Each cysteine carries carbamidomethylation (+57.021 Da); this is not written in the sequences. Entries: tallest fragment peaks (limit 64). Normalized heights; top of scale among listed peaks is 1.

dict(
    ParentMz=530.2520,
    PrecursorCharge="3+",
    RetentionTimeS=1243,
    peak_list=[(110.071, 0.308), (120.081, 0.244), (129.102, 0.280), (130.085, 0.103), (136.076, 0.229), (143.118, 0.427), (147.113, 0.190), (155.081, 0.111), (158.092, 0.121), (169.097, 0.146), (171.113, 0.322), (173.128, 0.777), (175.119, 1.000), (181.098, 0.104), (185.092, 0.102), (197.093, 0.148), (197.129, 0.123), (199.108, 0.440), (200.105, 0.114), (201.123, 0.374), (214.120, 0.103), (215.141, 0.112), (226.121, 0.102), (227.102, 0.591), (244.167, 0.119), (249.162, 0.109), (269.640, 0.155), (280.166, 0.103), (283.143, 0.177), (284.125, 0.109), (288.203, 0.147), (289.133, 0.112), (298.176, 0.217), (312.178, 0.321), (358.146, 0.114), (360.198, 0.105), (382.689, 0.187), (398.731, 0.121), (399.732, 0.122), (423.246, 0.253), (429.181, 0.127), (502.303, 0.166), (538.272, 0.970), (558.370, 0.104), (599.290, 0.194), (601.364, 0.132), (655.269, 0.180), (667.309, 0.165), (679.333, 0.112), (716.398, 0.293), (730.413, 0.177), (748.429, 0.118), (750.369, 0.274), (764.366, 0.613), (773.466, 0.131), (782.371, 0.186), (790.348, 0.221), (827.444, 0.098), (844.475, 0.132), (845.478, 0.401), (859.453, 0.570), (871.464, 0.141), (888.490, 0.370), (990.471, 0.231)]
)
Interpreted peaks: 110.071 is imm H, 143.118 is a2, 158.092 is y1-NH3, 171.113 is b2, 175.119 is y1, 269.640 is y4(2+), 284.125 is int(GPE), 312.178 is y2, 358.146 is int(PEM), 382.689 is y6(2+), 429.181 is int(PEMA), 538.272 is y4, 599.290 is b6, 667.309 is y5, 764.366 is y6, 990.471 is y8
Leading candidate: LGPEMAPEPEPEHR, probability 0.99
Mods: none; Theoretical neutral mass: 1587.7351 Da; Share of listed intensity explained: 35%; Bond coverage: 7 of 13; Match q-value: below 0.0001; Protein: Family with sequence similarity 83 member H (FAM83H, A0A3Q1M4P9); Location: 748-761; Species: Bos taurus; Neutral mass: 1587.734 Da; Residues the ladder does not order: L1-G2, P3-A6, P7-E8, P11-E12

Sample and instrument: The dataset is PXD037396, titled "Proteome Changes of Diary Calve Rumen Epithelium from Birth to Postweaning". The sample analysed here came from Bos taurus. Conditions of this sample: strain: Holstein; material: rumen epithelium. The protein sample was treated with trypsin for digestion. Fragmentation: HCD; instrument: Q Exactive HF.